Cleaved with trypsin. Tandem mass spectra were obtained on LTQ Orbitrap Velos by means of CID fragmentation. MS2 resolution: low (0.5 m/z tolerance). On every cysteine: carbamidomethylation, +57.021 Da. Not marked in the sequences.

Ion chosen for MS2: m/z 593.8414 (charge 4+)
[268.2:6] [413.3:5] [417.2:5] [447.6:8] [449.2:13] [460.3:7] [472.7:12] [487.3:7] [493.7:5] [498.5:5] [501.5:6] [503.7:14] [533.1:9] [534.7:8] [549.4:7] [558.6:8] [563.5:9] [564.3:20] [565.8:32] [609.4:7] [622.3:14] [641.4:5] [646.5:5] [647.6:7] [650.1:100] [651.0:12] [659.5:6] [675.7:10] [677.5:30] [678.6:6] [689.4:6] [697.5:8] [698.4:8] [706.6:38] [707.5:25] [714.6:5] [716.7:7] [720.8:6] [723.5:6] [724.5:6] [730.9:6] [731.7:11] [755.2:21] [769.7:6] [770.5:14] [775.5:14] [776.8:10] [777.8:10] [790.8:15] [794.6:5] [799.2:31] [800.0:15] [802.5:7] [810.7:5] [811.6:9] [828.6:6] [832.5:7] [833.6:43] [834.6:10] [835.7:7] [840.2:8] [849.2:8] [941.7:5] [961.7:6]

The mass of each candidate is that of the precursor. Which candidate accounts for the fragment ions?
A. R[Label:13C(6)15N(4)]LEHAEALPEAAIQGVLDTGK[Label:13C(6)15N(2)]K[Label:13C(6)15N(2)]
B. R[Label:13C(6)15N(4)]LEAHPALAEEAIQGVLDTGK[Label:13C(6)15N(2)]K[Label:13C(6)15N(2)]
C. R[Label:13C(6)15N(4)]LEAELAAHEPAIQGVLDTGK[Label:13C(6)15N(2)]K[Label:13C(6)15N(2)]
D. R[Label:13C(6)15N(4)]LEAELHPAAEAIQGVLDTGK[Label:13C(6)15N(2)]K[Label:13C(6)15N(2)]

Candidate C.

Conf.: 99%
Assigned peaks: 449.2 = y4 | 564.3 = y5 | 677.5 = y6 | 833.6 = y8 | 961.7 = y9 | 622.3 = y12^2 | 755.2 = y14^2 | 790.8 = y15^2 | 609.4 = b5 | 565.8 = b10^2 | 650.1 = b12^2 | 706.6 = b13^2 | 770.5 = b14^2 | 799.2 = b15^2 | 533.1 = b15^3 | 659.5 = y6-18 | 775.5 = b7-18 | 678.6 = y6 13C | 834.6 = y8 13C